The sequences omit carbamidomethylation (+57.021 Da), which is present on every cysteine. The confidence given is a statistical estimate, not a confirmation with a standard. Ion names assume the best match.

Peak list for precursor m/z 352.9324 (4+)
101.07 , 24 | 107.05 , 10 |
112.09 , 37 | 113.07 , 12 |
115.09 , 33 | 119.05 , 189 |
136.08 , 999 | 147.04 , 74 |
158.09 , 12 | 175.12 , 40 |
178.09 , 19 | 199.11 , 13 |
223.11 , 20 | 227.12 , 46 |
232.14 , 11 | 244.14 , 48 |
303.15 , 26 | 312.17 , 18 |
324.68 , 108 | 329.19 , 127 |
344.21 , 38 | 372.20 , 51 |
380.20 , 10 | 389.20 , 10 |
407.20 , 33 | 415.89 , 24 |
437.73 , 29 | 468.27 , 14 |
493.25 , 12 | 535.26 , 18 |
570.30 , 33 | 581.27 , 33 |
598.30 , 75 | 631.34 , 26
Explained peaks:
m/z 175.12: y1
m/z 232.14: y2
m/z 329.19: y3
m/z 324.68: y5++
m/z 389.20: y6++
m/z 437.73: y7++
m/z 415.89: y10+++
m/z 407.20: b3
m/z 535.26: b4
m/z 158.09: y1-NH3
m/z 312.17: y3-NH3
m/z 468.27: y4-NH3
m/z 631.34: y5-NH3
m/z 380.20: y6-H2O++
m/z 493.25: y8-NH3++
m/z 223.11: a2
m/z 244.14: int. SR
m/z 372.20: int. SRQ
m/z 101.07: imm(Q)
m/z 112.09: imm(R-NH3)
m/z 136.08: imm(Y)
Peptide candidates: {"YSRQPEYRPGR": "very high"}
PTMs: none
Theoretical neutral mass: 1407.7007 Da
Mass error: -0.2 ppm
Bond coverage: 8 of 10
From protein: Uncharacterized protein (LtaPh_1311000, A0A640KBD2)
Measured neutral mass: 1407.700 Da
Order taken from the database: S2-R3, Y7-R8

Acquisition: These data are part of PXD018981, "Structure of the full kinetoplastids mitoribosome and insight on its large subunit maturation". The study covers Leishmania tarentolae and Trypanosoma cruzi cruzi. Cryo-EM study of mitoribosomes purified from the kinetoplastid parasites Leishmania tarentolae and Trypanosoma cruzi. Proteomics of the purified mitoribosome samples identifies their protein composition. The two species are analysed separately, without a treatment comparison. Peptides were generated by digestion with trypsin. Spectra from Q Exactive.